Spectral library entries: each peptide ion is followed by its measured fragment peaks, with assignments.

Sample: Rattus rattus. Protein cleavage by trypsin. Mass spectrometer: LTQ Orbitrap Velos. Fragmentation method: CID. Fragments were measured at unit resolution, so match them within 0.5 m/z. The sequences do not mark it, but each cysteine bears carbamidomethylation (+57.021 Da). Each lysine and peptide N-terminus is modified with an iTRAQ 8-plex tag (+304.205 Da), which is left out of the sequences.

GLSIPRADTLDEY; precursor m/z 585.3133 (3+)
165.0	9	?
181.2	2	?
182.0	64	y1
183.2	10	?
185.2	5	?
186.1	2	?
199.0	2	?
201.3	5	?
202.2	3	?
203.2	2	?
217.1	5	?
245.1	15	?
247.1	5	?
293.2	21	y2-H2O
294.3	2	?
311.3	8	y2
344.3	3	?
362.5	4	b1
369.5	2	?
372.4	2	?
390.2	2	?
408.4	6	?
426.3	7	y3
427.2	2	y3 isotope
451.4	5	?
474.5	2	?
475.3	3	b2
478.7	1	?
490.3	3	?
500.2	2	?
508.4	2	?
516.4	2	?
522.3	3	?
524.8	2	?
532.2	2	?
539.3	3	y4
540.3	3	?
543.7	2	?
544.4	14	b3-H2O
545.3	5	b3-H2O isotope
557.6	4	?
558.3	2	?
600.9	1	?
608.5	10	b9++
615.4	2	?
640.5	2	?
643.3	2	?
665.2	22	b10++
666.1	3	?
675.5	7	b4
676.6	3	b4 isotope
722.7	30	b11++
723.6	6	?
741.5	2	?
750.6	1	?
769.5	2	?
778.4	2	?
779.1	2	?
787.2	100	b12++
788.0	15	?
826.5	2	y7
898.5	2	?
1061.6	2	?
1079.6	4	y9
Estimated probability: 0.99

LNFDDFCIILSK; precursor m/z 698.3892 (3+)
201.1	2	?
219.2	3	?
374.0	2	?
382.9	2	?
418.4	3	b1
433.4	3	y1-H2O
450.4	3	?
451.4	59	y1
452.4	9	y1 isotope
502.4	4	?
519.7	2	?
520.4	2	y2-H2O
528.8	4	b6++
529.4	2	?
532.4	2	b2
537.5	12	?
538.4	96	y2
539.3	15	y2 isotope
563.2	9	?
564.0	5	?
609.0	16	b7++
609.9	2	?
615.4	2	?
620.0	40	?
621.0	5	?
633.5	5	y3-H2O
650.6	4	y8++
651.5	58	y3
652.5	14	y3 isotope
653.5	2	?
661.6	2	?
665.6	46	b8++
666.5	6	?
708.1	3	y9++
722.2	100	b9++
723.0	15	?
746.6	4	y4-H2O
763.5	2	?
764.6	23	y4
765.6	7	y4 isotope
778.7	50	b10++
779.6	9	?
813.3	5	?
822.2	33	b11++
823.1	7	?
877.7	4	y5
895.3	11	?
896.1	4	?
909.5	6	b5
937.2	2	?
938.3	5	?
1056.5	6	b6
1057.5	3	b6 isotope
1125.6	14	?
1126.6	7	?
1216.5	14	b7
1217.5	8	b7 isotope
1218.6	2	?
1329.6	19	b8
1330.6	13	b8 isotope
1331.6	4	?
1442.7	6	b9
1443.7	4	b9 isotope
1444.7	2	?
Estimated probability: 0.99

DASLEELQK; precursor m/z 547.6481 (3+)
195.2	3	?
200.0	2	?
201.2	18	?
203.1	5	?
205.3	4	?
219.3	14	?
225.2	3	?
241.2	6	?
242.2	6	?
243.2	9	?
258.3	3	?
259.2	16	?
281.1	6	?
288.3	5	?
304.4	6	?
305.3	10	?
329.5	3	?
337.4	4	?
346.7	6	?
353.3	3	?
354.3	3	?
371.4	3	?
372.3	7	?
379.4	2	?
388.4	7	?
410.9	8	b5++
420.3	5	b1
424.3	2	?
434.3	14	y1-NH3
450.4	6	?
451.4	100	y1
452.4	11	y1 isotope
453.6	3	?
475.4	19	b6++
482.4	2	?
485.3	2	?
490.4	2	?
491.3	13	b2
492.4	2	b2 isotope
504.4	3	?
519.4	5	?
522.4	2	?
560.3	3	b3-H2O
561.4	18	y2-H2O
562.4	37	y2-NH3
563.4	9	y2-NH3 isotope
578.3	17	b3
579.4	64	y2
580.4	11	y2 isotope
596.5	4	?
657.5	4	?
669.0	8	?
669.6	3	?
673.5	5	b4-H2O
691.5	16	b4
692.6	10	?
699.7	2	?
712.1	11	?
820.6	10	b5
821.7	7	?
949.5	47	b6
950.6	12	?
951.6	3	?
1062.8	2	?
Estimated probability: 0.99

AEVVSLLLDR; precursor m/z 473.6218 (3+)
173.2	2	?
175.1	3	y1
201.2	2	?
227.2	2	?
258.8	2	y4++
290.2	30	y2
291.2	2	?
302.8	9	b3++
315.3	3	y5++
338.4	1	?
352.3	16	b4++
358.7	6	y6++
359.4	3	?
376.4	2	?
381.1	2	?
385.3	3	y3-H2O
386.8	21	b5-H2O++
395.8	18	b5++
399.4	2	y7-H2O++
402.0	1	?
403.3	89	y3
404.3	9	y3 isotope
408.4	8	y7++
413.3	3	?
416.4	1	?
417.3	2	?
427.3	2	?
428.3	2	?
429.3	1	?
430.2	2	?
437.3	2	?
438.3	3	?
443.4	100	b6-H2O++
444.3	2	?
445.3	2	?
451.4	2	?
504.3	2	?
505.3	11	b2
506.4	2	b2 isotope
508.9	81	b7++
509.7	2	?
516.3	68	y4
517.3	10	y4 isotope
565.5	36	b8++
603.3	3	?
604.4	33	b3
605.4	4	b3 isotope
623.1	2	?
629.4	12	y5
630.4	3	y5 isotope
698.6	2	?
702.5	1	?
703.4	14	b4
704.5	2	b4 isotope
716.4	27	y6
717.5	8	y6 isotope
772.5	15	b5-H2O
773.5	4	b5-H2O isotope
790.5	7	b5
815.7	3	?
885.6	1	?
903.6	12	b6
904.6	5	b6 isotope
1016.7	3	b7
Estimated probability: 0.99